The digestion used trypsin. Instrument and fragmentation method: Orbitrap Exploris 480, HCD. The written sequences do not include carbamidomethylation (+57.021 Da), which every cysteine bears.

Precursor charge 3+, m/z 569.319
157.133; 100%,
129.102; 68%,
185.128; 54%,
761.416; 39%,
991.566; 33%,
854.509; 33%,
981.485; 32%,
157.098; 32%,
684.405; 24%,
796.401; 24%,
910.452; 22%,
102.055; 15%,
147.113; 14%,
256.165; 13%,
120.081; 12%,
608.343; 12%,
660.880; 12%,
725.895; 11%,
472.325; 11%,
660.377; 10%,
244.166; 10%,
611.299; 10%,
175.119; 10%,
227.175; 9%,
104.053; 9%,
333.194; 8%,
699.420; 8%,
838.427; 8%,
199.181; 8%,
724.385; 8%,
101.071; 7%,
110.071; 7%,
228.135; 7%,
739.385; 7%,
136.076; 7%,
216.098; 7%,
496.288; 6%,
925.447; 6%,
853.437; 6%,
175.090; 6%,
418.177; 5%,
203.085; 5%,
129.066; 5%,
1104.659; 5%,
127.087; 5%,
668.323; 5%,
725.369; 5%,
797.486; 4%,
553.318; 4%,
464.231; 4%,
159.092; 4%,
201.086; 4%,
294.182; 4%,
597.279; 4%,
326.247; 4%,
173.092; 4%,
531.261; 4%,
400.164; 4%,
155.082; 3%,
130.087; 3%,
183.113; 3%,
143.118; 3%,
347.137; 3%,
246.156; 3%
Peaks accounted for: y1 175.119, y2 246.156, y4 472.325, y5^2+ 294.182, y6 684.405, y7 797.486, y8 854.509, y9 991.566, y9^2+ 496.288, y10 1104.659, y12^2+ 660.377, y13^2+ 725.895, y14^2+ 761.416, b2 185.128, b3 256.165, y11-NH3^2+ 608.343, a2 157.133, internal-AM-CO 175.090, internal-LI-CO 199.181, internal-AM 203.085, internal-SQ 216.098, internal-LI 227.175, internal-MSQ 347.137, internal-AMSQ 418.177, imm(Q) 101.071, imm(M) 104.053, imm(H) 110.071, y12^2+ isotope 660.880
Sequence: ALAMSQIHGLPDLIAR (confidence 70%); else ALAMSQLHGLPDLIAR (confidence 25%)
Mass alone cannot separate the I and L versions.
Neutral mass: 1704.935 Da
Likely co-fragmented peptide: GVAGEIFMWK [z=2] - y1 147.113, b2 157.098, b3 228.135, y2 333.194, y3 464.231, y4 611.299, y5 724.385, y7 910.452, y8 981.485